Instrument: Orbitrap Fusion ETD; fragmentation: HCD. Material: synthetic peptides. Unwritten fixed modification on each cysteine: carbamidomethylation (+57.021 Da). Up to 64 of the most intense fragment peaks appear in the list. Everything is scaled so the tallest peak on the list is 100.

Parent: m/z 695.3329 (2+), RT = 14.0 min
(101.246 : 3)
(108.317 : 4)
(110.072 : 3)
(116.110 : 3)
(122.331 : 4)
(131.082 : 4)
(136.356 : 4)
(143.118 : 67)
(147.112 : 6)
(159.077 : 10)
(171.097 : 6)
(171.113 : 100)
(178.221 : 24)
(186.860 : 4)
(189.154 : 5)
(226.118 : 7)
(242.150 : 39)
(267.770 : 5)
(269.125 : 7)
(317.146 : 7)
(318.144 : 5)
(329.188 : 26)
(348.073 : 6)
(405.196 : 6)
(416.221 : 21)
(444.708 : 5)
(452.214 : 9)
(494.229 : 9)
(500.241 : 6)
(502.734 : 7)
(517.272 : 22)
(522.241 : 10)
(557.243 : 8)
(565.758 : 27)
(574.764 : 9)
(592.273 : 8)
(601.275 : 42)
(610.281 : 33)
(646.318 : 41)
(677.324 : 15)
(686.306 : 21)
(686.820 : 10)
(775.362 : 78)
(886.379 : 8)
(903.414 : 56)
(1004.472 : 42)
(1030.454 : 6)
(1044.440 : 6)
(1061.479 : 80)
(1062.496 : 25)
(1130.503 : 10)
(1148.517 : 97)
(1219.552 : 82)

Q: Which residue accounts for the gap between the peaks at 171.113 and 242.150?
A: A gap of 71.037 fits alanine (A), residue mass 71.037.

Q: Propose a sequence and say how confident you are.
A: AVASGTQEETSGPR - 0.99

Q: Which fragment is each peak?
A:
  171.113 b2
  1148.517 y11
  1219.552 y12
  1061.479 b11
  775.362 y7
  143.118 a2
  903.414 y8
  1004.472 y9
  601.275 y12-H2O^2+
  646.318 y6
  242.150 b3
  610.281 y12^2+
  565.758 y11-H2O^2+
  329.188 b4
  1062.496 b11 M+1
  517.272 y5
  416.221 y4
  522.241 y10-H2O^2+
  159.077 int(AS)
  1130.503 y11-H2O
  686.820 p-NH3^2+
  452.214 y8^2+
  494.229 y9-NH3^2+
  574.764 y11^2+
  886.379 y8-NH3
  502.734 y9^2+
  317.146 int(ASGT)
  1044.440 b11-NH3
  500.241 y5-NH3
  131.082 int(AS-CO)

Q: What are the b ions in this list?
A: b2, b3, b4 and b11.

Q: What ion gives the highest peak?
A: m/z 171.113 is due to b2, that is, the first 2 residues (AV), charge 1+.